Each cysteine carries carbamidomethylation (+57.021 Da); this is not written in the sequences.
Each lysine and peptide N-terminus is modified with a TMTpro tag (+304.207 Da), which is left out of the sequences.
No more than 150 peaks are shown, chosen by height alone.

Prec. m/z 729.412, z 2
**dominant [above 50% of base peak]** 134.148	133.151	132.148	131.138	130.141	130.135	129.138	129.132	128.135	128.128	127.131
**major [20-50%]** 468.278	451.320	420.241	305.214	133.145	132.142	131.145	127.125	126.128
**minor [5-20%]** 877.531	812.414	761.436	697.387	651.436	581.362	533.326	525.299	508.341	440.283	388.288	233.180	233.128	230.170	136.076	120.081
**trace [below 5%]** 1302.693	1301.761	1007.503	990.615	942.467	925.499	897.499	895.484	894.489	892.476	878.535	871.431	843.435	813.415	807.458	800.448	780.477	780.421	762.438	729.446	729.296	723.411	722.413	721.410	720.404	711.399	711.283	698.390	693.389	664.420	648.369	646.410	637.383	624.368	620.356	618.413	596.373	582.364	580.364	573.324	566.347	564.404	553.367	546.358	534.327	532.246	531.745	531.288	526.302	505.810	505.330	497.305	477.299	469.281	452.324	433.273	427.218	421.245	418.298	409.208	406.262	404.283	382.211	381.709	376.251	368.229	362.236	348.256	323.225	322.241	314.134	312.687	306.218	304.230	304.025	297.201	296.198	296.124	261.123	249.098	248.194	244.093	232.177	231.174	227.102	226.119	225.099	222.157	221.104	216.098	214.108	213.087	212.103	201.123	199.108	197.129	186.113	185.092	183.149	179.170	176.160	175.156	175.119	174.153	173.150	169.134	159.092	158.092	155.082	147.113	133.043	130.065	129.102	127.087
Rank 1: DILN[+0.9840]MDK
Conf.: 0.99
Chemical formula: C51[13C]14H110N10[15N]4O20S; Share of listed intensity explained: 79%; Bond coverage: 6 of 6; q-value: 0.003; Source protein: Carbamoyl-phosphate synthase [ammonia], mitochondrial (Cps1, P07756); Taxon: Rattus norvegicus; Observed mass: 1456.809 Da
Peaks accounted for: reporter ion at 129.132, reporter ion at 128.135, reporter ion at 129.138, reporter ion at 130.141, reporter ion at 128.128, reporter ion at 130.135, reporter ion at 127.131, reporter ion at 131.138, reporter ion at 133.151, reporter ion at 132.148, reporter ion at 134.148, reporter ion at 133.145, reporter ion at 132.142, reporter ion at 126.128, reporter ion at 131.145, reporter ion at 127.125, y1 at 451.320, b1 at 420.241, tag ion at 305.214, b2 at 533.326, y3 at 697.387, b4 at 761.436, y4 at 812.414, b3 at 646.410, y2 at 566.347, a2 at 505.330, y1 iso1 at 452.324, y3 iso1 at 698.390, y5 at 925.499, b1 iso1 at 421.245, a3 at 618.413, b5 at 892.476, b6 at 1007.503, b2 iso1 at 534.327, parent-H2O++ at 720.404, b4 iso1 at 762.438, tag ion iso1 at 306.218, y4 iso1 at 813.415

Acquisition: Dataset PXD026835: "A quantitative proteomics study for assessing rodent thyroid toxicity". Sample: Rattus norvegicus. Sample conditions: strain: Wistar (RjHan:WI), male; material: liver; fraction: 2. Protein cleavage by trypsin. Acquired on Q Exactive HF with HCD.